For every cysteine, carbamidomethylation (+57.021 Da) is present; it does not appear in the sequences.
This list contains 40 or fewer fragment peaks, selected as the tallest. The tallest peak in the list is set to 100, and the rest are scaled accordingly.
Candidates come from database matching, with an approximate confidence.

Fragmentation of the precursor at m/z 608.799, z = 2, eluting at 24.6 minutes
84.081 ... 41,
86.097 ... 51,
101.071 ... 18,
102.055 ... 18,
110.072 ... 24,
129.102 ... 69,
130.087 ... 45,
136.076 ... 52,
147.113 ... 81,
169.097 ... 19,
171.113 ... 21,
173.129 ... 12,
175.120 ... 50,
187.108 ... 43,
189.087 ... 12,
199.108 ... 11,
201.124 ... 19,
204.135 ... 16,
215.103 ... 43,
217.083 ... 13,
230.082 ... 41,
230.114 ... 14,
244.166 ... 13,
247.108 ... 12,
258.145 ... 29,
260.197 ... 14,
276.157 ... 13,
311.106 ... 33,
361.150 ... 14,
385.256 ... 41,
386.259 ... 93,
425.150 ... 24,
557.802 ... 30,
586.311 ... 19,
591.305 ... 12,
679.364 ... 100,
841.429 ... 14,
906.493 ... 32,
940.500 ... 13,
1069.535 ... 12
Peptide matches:
1. YM[Oxidation]NLPQHAAR (0.90)
Modified residues: oxidation on M2
Cleavages seen: 4 of 9
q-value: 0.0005
Species: Caenorhabditis elegans
Measured neutral mass: 1215.583 Da
Stretches of unproven order: Y1-M2, P5-A9
Fragment ions: {"y1": 175.120, "y6": 679.364, "y8": 906.493, "b2": 311.106, "b3": 425.150, "b2-CH4SO": 247.108, "b3-CH4SO": 361.150, "imm(L/I)": 86.097, "imm(Q)": 101.071, "imm(H)": 110.072, "imm(Y)": 136.076}

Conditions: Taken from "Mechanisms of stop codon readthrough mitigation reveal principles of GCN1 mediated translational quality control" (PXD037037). The study's record names Caenorhabditis elegans and Homo sapiens. Proteins were subjected to digestion with trypsin. Precursors were fragmented using HCD; instrument: Q Exactive HF.